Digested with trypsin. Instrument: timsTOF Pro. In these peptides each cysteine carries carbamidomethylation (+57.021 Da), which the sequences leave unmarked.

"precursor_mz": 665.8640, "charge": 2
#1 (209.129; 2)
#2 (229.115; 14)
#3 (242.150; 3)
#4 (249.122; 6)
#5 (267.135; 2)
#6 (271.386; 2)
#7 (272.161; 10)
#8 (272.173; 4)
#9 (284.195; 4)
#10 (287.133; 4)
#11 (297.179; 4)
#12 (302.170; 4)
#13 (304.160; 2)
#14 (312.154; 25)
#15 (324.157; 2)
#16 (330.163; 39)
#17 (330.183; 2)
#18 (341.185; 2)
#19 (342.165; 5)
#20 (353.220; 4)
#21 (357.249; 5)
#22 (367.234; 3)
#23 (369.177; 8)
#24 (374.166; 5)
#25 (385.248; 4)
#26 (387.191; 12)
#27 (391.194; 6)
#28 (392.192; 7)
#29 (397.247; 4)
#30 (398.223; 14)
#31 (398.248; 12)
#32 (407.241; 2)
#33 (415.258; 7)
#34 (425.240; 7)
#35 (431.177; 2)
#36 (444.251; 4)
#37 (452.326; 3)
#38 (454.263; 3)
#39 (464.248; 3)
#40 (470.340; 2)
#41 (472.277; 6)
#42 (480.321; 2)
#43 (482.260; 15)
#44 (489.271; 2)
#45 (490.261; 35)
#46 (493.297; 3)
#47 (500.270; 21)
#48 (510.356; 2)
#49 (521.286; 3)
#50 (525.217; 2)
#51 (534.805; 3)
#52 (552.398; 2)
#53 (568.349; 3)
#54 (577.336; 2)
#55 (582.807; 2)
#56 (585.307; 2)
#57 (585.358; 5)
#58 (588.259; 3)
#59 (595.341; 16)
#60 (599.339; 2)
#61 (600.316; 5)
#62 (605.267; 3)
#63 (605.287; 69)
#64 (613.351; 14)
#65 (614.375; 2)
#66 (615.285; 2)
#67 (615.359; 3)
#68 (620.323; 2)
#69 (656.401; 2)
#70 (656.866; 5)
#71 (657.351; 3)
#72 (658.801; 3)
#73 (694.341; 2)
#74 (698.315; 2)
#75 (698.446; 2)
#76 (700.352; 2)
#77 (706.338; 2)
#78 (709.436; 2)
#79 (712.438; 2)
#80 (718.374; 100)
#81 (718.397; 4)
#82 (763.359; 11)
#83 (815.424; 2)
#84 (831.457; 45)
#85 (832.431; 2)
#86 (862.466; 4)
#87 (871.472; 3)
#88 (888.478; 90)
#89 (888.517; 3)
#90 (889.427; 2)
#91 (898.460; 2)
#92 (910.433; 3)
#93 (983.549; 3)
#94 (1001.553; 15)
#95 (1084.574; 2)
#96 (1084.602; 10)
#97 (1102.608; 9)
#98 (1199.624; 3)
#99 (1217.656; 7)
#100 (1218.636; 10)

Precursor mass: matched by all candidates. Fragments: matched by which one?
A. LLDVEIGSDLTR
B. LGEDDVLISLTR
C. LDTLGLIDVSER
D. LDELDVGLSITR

Result: C, LDTLGLIDVSER. Totals of matched b and y ions: 1 for A, 1 for B, 14 for C and 3 for D.

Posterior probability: 99%
Ion assignments:
m/z 718.374: y6
m/z 888.478: y8
m/z 605.287: y5
m/z 831.457: y7
m/z 330.163: b3
m/z 490.261: y4
m/z 312.154: b3-H2O
m/z 500.270: b5
m/z 595.341: b6-H2O
m/z 482.260: b5-H2O
m/z 1001.553: y9
m/z 229.115: b2
m/z 613.351: b6
m/z 1084.602: y10-H2O
m/z 272.161: internal TLG
m/z 1102.608: y10
m/z 425.240: b4-H2O
m/z 1217.656: y11
m/z 391.194: y3
m/z 472.277: a5
m/z 585.358: a6
m/z 374.166: y3-NH3
m/z 656.866: precursor-H2O^2
m/z 600.316: y11-H2O^2
m/z 302.170: a3
m/z 284.195: internal LGL
m/z 287.133: y2-NH3
m/z 657.351: precursor-NH3^2
m/z 1199.624: y11-H2O
m/z 588.259: y5-NH3
m/z 983.549: y9-H2O
m/z 700.352: y6-H2O
m/z 431.177: internal DVSE
m/z 304.160: y2